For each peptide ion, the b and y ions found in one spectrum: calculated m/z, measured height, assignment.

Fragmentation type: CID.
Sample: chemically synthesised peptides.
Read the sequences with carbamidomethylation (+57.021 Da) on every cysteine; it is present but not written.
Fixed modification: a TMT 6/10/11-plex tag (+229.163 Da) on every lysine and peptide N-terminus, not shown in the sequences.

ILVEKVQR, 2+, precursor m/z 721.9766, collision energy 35
303.178 3 y2
343.254 53 b1
380.256 9 y4²⁺
402.246 6 y3
444.777 5 y5²⁺
456.338 51 b2
494.311 4 y6²⁺
521.357 18 b5²⁺
550.853 14 y7²⁺
555.407 28 b3
570.891 21 b6²⁺
634.921 68 b7²⁺
684.449 62 b4
759.504 67 y4
888.546 37 y5
987.615 52 y6
1041.707 19 b5
1100.699 100 y7
1140.776 14 b6
1268.834 43 b7

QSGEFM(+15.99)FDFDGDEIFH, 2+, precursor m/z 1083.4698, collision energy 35
502.282 9 b3
545.272 27 y4
631.325 55 b4
717.320 82 y6
778.393 36 b5
832.347 27 y7
832.832 18 y13²⁺
861.343 27 y14²⁺
925.429 64 b6
979.416 100 y8
1072.497 27 b7
1094.443 18 y9
1187.524 91 b8
1334.592 36 b9
1449.619 82 b10
1535.615 9 y12
1621.668 27 b12
1750.710 9 b13
1808.711 9 y15
1863.794 36 b14

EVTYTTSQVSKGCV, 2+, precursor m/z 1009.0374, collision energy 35
359.213 25 b1
458.281 47 b2
503.781 3 y7²⁺
547.297 3 y8²⁺
559.329 47 b3
597.821 1 y9²⁺
648.345 3 y10²⁺
692.396 30 y4
722.392 49 b4
729.877 3 y11²⁺
779.428 100 y5
780.400 31 y12²⁺
823.440 53 b5
829.935 3 y13²⁺
841.972 70 b11²⁺
870.483 34 b12²⁺
878.497 61 y6
924.488 19 b6
950.498 91 b13²⁺
1011.520 3 b7
1093.587 38 y8
1139.578 38 b8
1194.635 62 y9
1238.647 48 b9
1295.683 75 y10
1325.679 17 b10
1458.746 39 y11
1559.794 53 y12
1658.862 23 y13
1682.937 1 b11

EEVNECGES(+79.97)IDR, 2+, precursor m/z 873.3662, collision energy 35
290.146 7 y2
359.213 12 b1
403.230 5 y3
458.665 4 y7²⁺
488.255 26 b2
523.186 3 y8²⁺
570.228 13 y4
587.324 23 b3
629.742 3 y10²⁺
694.263 5 y11²⁺
699.271 32 y5
701.367 35 b4
756.292 56 y6
830.409 100 b5
916.323 4 y7
990.440 28 b6
1045.366 12 y8
1047.461 13 b7
1159.409 26 y9
1176.504 33 b8
1258.477 6 y10
1343.502 3 b9
1387.520 3 y11
1456.586 3 b10
1571.613 25 b11

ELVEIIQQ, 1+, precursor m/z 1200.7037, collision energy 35
359.213 3 b1
472.297 9 b2
571.365 19 b3
700.408 64 b4
813.492 92 b5
926.576 100 b6
1054.635 80 b7